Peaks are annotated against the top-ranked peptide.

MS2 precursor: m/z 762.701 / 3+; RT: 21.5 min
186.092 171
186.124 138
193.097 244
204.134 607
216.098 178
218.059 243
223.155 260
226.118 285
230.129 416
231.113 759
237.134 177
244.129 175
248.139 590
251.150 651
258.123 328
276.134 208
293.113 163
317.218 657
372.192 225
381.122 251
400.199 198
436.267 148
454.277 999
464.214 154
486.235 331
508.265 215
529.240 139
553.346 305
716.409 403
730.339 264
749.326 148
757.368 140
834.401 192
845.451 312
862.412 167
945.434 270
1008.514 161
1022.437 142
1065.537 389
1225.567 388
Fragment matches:
| m/z | ion |
|---|---|
| 204.13 | y2 +GK |
| 317.22 | y3 +L |
| 454.28 | y4 +H |
| 553.35 | y5 +V |
| 716.41 | y6 +Y |
| 845.45 | y7 +E |
| 1008.51 | y8 +Y |
| 1065.54 | y9 +G |
| 1225.57 | y10 +C[+57.0215] |
| 276.13 | b2 +QF |
| 834.40 | b7 |
| 186.12 | y2-H2O |
| 436.27 | y4-H2O |
| 258.12 | b2-H2O |
| 372.19 | b3-NH3 |
| 486.24 | b4-H2O |
| 730.34 | b6-NH3 |
| 945.43 | b8-NH3 |
| 248.14 | a2 |
| 216.10 | int. SQ |
| 218.06 | int. C[+57.0215]G |
| 223.16 | int. HL-CO |
| 237.13 | int. VH |
| 244.13 | int. DK |
| 251.15 | int. HL |
| 293.11 | int. YE |
| 381.12 | int. C[+57.0215]GY |
| 400.20 | int. YVH |
| 529.24 | int. EYVH |
Putative IDs: {"QFLDKDSQVC[+57.0215]GYEYVHLGK": "99%"}
Modifications: carbamidomethylation on C10
Elemental formula: C102H152N26O32S
Calculated monoisotopic mass: 2285.0787 Da
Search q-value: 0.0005
Observed mass: 2285.081 Da
Residues whose order the peaks leave open: Q1-F2, L3-S7, Q8-V9, G18-K19

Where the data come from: Cleavage enzyme: trypsin. Spectra were recorded on Q Exactive using HCD fragmentation.